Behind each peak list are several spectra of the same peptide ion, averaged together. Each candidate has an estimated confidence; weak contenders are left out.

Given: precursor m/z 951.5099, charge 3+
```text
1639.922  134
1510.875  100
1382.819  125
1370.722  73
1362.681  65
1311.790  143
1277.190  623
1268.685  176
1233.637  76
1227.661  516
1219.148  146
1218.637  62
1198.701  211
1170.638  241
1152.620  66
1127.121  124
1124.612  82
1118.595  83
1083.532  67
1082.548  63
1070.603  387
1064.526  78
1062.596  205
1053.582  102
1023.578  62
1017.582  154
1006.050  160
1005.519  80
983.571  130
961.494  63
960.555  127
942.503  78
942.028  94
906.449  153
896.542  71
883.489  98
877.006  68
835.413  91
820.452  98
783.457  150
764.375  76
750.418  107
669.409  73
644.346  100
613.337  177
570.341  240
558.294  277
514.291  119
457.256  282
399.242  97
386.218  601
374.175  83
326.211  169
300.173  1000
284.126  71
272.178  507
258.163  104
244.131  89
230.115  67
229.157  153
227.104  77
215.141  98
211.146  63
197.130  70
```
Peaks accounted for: 386.218 (y4) | 457.256 (y5 +A) | 570.341 (y6 +L) | 669.409 (y7 +V) | 783.457 (y8 +N) | 896.542 (y9 +L) | 983.571 (y10 +S) | 1070.603 (y11 +S) | 1198.701 (y12 +K) | 1311.790 (y13 +L) | 1382.819 (y14 +A) | 1510.875 (y15 +Q) | 1639.922 (y16 +E) | 877.006 (y17^2+ +I) | 1006.050 (y19^2+ +EE) | 1062.596 (y20^2+ +L) | 1127.121 (y21^2+ +E) | 1170.638 (y22^2+ +S) | 1227.661 (y23^2+ +N) | 1277.190 (y24^2+ +V) | 300.173 (b2 +IW) | 399.242 (b3 +V) | 1053.582 (y11-NH3) | 1118.595 (y21-NH3^2+) | 1218.637 (y23-H2O^2+) | 1219.148 (y23-NH3^2+) | 1268.685 (y24-NH3^2+) | 272.178 (a2)
Candidate: IWVNSELEEIEQALKSSLNVLAPGGR
Confidence: near certain, 99%
Not ruled out: none
Elemental formula: C126H206N34O41
Calculated mass: 2851.5080 Da
Backbone bonds with an ion: 20 of 25
Source protein: Ribosomal RNA small subunit methyltransferase H (rsmH, P60390)
Residues: 210-235
Protein's organism: Escherichia coli

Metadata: Organism of origin: Escherichia coli. Spectra were acquired by HCD fragmentation.